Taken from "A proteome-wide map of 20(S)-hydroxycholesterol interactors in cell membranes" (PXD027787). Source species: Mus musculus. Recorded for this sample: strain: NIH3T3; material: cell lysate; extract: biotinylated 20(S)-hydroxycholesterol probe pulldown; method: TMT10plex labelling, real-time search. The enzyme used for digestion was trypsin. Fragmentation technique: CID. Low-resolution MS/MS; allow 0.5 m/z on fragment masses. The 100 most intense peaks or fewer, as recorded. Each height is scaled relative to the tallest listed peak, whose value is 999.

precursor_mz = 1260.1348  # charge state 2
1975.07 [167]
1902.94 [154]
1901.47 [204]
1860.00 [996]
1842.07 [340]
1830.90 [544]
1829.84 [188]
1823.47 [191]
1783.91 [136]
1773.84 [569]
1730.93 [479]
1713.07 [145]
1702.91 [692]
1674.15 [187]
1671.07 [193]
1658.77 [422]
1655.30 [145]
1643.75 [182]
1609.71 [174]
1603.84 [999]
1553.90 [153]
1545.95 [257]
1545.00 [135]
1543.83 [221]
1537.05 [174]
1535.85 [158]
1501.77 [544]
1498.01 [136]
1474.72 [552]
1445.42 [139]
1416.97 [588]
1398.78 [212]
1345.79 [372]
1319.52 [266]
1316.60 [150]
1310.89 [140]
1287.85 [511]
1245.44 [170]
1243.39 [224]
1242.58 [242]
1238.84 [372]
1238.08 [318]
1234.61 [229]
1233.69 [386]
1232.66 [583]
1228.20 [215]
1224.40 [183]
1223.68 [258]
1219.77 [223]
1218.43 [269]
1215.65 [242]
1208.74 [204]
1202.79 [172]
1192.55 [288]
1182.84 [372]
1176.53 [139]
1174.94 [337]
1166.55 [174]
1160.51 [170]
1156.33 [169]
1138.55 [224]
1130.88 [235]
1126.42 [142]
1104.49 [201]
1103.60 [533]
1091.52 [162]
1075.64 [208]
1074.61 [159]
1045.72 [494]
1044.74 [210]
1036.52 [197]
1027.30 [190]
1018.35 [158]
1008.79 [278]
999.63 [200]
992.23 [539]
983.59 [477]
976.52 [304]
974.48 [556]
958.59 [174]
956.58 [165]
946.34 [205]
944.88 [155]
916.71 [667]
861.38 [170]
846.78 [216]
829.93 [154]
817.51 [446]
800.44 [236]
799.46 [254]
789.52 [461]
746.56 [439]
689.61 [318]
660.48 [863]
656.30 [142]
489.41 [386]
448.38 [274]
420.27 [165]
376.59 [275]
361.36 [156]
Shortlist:
#1 [TMT6plex]-MSPDEGQEELEEVQAELK[TMT6plex] [almost certain, 99%]
Modified residues: a TMT 6/10/11-plex tag on the N-terminus and a TMT 6/10/11-plex tag on K18; Elemental formula: C101[13C]8H177N23[15N]2O40S; Explained intensity: 46%; Protein's organism: Mus musculus; Measured neutral mass: 2518.255 Da; Stretches of unproven order: G6-Q7, A15-E16, L17-K18
Interpreted peaks: b12 (1603.84) | y14 (1860.00) | b4 (660.48) | b13 (1702.91) | y6 (916.71) | y10 (1416.97) | b9 (1232.66) | b7 (974.48) | b11 (1474.72) | b14 (1830.90) | b8 (1103.60) | y9 (1287.85) | y7 (1045.72) | y13 (1730.93) | b5 (789.52) | y5 (817.51) | b9 13C (1233.69) | y2 (489.41) | b10 (1345.79) | y8 (1174.94) | y4 (689.61) | b2 (448.38) | y11 (1545.95) | b9-NH3 (1215.65) | a8 (1075.64) | b8 13C (1104.49) | y15 (1975.07) | b7-H2O (956.58) | a2 (420.27) | b1 (361.36)